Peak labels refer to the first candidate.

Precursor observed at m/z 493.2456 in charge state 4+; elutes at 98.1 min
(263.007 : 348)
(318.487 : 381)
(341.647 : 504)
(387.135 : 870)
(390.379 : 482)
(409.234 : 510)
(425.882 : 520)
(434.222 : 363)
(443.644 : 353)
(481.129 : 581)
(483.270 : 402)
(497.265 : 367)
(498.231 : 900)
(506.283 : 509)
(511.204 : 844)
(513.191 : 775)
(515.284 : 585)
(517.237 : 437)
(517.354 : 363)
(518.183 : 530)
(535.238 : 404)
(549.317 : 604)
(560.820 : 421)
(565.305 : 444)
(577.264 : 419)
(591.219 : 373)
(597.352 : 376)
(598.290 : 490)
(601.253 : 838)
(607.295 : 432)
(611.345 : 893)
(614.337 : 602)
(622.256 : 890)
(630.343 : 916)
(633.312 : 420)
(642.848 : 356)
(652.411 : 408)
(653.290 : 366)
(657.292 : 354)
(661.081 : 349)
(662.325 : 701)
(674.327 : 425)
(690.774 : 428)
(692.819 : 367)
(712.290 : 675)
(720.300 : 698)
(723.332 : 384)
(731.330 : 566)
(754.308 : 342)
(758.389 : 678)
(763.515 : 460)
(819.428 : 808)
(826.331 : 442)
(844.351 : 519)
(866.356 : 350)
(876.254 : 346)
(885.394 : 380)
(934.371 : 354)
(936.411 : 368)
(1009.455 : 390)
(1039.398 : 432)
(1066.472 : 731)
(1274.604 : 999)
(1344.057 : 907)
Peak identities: none made
Leading candidate: unassigned
Observed mass: 1968.953 Da

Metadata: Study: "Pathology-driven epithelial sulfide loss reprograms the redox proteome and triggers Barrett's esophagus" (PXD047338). Sampled organism(s): Homo sapiens. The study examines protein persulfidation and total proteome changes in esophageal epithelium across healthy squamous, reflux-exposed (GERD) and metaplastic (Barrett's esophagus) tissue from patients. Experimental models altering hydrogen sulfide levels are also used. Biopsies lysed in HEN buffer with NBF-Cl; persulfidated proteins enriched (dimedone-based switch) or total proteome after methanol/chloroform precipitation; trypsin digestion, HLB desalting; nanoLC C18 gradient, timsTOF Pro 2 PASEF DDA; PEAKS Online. The sample: material: esophageal biopsy. Cleaved with trypsin. MS used: timsTOF Pro 2.